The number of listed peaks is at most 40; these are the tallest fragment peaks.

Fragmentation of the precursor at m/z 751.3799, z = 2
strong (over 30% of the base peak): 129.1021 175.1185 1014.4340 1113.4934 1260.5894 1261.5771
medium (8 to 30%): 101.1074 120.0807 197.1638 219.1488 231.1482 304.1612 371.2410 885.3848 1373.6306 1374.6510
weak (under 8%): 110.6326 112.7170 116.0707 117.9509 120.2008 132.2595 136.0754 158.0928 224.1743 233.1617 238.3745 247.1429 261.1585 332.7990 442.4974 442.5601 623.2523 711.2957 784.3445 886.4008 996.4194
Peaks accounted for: 101.1074 = a1, 120.0807 = imm. F, 136.0754 = imm. Y, 158.0928 = y1-NH3, 175.1185 = y1, 219.1488 = int. FV-CO, 224.1743 = b2-H2O, 233.1617 = int. LF-CO, 247.1429 = int. FV, 261.1585 = int. LF, 304.1612 = y2, 371.2410 = b3-H2O, 784.3445 = y6, 885.3848 = y7, 996.4194 = y8-H2O, 1014.4340 = y8, 1113.4934 = y9
Proposed sequence: KLFVETSTYEER, almost certain
Modified residues: none | Monoisotopic mass: 1500.7460 Da | Precursor error: -0.5 ppm | Matched intensity: 49% | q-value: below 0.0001 | Measured neutral mass: 1500.745 Da

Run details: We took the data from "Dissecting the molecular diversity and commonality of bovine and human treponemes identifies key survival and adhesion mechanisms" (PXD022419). Cleaved with trypsin. The instrument was Q Exactive.